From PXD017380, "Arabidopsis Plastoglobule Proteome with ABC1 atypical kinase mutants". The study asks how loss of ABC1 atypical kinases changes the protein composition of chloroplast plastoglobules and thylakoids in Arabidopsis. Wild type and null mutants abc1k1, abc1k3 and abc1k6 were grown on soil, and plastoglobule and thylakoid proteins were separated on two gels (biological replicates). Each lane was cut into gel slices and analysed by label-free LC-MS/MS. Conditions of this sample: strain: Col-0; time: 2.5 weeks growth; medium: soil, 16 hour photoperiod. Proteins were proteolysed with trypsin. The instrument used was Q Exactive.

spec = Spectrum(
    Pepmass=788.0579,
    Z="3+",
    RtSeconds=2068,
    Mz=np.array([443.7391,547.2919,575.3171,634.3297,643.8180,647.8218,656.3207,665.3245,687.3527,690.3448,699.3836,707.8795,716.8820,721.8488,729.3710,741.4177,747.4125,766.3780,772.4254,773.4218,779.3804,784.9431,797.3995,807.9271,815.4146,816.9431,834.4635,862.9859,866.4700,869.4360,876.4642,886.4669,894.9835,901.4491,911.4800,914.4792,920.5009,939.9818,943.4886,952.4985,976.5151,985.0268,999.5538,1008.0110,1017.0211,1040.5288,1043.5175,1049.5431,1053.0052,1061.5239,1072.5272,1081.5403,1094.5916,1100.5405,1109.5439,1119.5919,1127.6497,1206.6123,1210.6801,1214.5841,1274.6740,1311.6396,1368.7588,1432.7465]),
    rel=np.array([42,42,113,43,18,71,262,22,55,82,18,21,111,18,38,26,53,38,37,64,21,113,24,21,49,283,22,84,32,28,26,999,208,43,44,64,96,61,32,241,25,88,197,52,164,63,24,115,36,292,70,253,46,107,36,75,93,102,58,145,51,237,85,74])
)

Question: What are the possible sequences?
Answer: AEEEDGVSLGTM[Oxidation]KLPVDTDLAR
Match confidence: very high

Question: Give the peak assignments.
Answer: y5 (575.3171), y6 (690.3448), y8 (886.4669), y8^2+ (443.7391), y9 (999.5538), y10 (1127.6497), y11 (1274.6740), y13 (1432.7465), y13^2+ (716.8820), y14^2+ (773.4218), y15^2+ (816.9431), y16^2+ (866.4700), y17^2+ (894.9835), y18^2+ (952.4985), y19^2+ (1017.0211), y20^2+ (1081.5403), y8-NH3 (869.4360), y11-CH4SO (1210.6801), y13-CH4SO (1368.7588), y13-H2O^2+ (707.8795), y15-CH4SO^2+ (784.9431), y15-H2O^2+ (807.9271), y17-CH4SO^2+ (862.9859), y18-CH4SO^2+ (920.5009), y18-H2O^2+ (943.4886), y19-CH4SO^2+ (985.0268), y19-H2O^2+ (1008.0110), y20-CH4SO^2+ (1049.5431), y20-H2O^2+ (1072.5272)

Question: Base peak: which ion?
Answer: The signal at m/z 886.4669 corresponds to y8, namely the last 8 residues (PVDTDLAR), charge 1+.

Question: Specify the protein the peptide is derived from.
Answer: Uncharacterized protein At2g36145 (At2g36145, Q67XT7), residues 65 to 86; it is shared, with other genes numbering 1.

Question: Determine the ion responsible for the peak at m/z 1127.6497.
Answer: m/z 1127.6497 = y10; the last 10 residues (KLPVDTDLAR), charge 1+.

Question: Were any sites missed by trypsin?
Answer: Missed cleavages: 1; C-terminal to K13.